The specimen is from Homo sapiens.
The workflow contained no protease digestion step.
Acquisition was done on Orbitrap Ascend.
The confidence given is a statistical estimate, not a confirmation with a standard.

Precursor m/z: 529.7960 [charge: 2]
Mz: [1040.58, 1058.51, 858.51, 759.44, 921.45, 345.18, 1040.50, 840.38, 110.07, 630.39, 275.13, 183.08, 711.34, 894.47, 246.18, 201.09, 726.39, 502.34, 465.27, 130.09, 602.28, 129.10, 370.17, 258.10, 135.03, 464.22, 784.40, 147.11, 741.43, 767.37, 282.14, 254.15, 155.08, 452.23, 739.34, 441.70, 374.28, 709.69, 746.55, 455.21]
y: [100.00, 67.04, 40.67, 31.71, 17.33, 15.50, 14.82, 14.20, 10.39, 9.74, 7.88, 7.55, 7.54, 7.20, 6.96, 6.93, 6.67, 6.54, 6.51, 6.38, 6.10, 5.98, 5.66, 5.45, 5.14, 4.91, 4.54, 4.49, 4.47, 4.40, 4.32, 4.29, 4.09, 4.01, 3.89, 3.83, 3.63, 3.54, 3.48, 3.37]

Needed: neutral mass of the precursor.
Taking the proton mass 1.00728 off the m/z and then multiplying by 2 gives 1057.577 Da.

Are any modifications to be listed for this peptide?
No reportable modification.

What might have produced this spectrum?
EAVEQQKVK, high, 99%

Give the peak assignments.
129.10 y1-H2O+, 130.09 y1-NH3+, 147.11 y1+, 183.08 b2-H2O+, 201.09 b2+, 246.18 y2+, 282.14 b3-H2O+, 374.28 y3+, 465.27 y8++, 502.34 y4+, 630.39 y5+, 741.43 y6-H2O+, 759.44 y6+, 858.51 y7+, 894.47 b8-H2O+
Apparently also in the isolation window: HHQQAHTSL, charge 2, m/z 529.76; its peaks: 275.13 b2+, 602.28 b5+, 739.34 b6+, 784.40 y7+, 840.38 b7+, 921.45 y8+